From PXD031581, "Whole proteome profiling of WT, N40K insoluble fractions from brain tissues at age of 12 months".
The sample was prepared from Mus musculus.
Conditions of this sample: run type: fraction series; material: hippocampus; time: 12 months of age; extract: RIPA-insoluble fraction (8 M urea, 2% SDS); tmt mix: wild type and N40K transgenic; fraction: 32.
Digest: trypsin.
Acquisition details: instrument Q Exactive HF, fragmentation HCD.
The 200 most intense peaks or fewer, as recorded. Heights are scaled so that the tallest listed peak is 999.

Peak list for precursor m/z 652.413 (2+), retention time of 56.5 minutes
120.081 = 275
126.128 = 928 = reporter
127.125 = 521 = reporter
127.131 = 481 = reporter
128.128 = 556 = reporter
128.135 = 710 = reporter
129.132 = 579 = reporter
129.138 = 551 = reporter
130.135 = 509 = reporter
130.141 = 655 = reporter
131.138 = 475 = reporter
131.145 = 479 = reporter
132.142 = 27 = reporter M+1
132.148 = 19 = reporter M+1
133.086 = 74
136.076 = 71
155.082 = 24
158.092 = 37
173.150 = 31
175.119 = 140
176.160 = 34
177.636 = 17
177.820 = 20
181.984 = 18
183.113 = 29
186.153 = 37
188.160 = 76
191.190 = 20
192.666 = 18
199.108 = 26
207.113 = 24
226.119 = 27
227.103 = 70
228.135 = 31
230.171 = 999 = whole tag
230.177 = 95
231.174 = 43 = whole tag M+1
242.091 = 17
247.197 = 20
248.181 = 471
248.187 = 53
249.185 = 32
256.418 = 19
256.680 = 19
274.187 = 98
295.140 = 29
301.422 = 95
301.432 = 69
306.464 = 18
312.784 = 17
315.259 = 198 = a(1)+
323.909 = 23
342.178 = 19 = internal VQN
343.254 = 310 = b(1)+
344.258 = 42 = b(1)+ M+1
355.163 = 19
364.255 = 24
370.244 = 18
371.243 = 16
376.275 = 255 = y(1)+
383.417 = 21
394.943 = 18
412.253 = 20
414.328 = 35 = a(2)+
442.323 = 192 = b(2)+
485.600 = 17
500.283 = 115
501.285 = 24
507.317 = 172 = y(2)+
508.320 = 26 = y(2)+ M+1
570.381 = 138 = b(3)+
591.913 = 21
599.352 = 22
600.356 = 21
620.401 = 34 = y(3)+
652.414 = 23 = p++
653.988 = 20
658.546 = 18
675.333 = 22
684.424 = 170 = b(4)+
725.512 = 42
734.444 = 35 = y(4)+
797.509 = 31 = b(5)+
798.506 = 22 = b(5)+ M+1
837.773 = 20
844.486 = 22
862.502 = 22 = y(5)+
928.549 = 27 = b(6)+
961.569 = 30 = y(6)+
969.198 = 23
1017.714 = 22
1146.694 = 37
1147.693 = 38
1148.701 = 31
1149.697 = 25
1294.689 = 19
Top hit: [TMT6plex]-LVQNIMK[TMT6plex]
Conf.: 0.99
Other candidates: none in contention
Elemental formula: C53[13C]8H108N12[15N]2O14S
Calculated mass: 1302.8099 Da
Matched intensity: 76%
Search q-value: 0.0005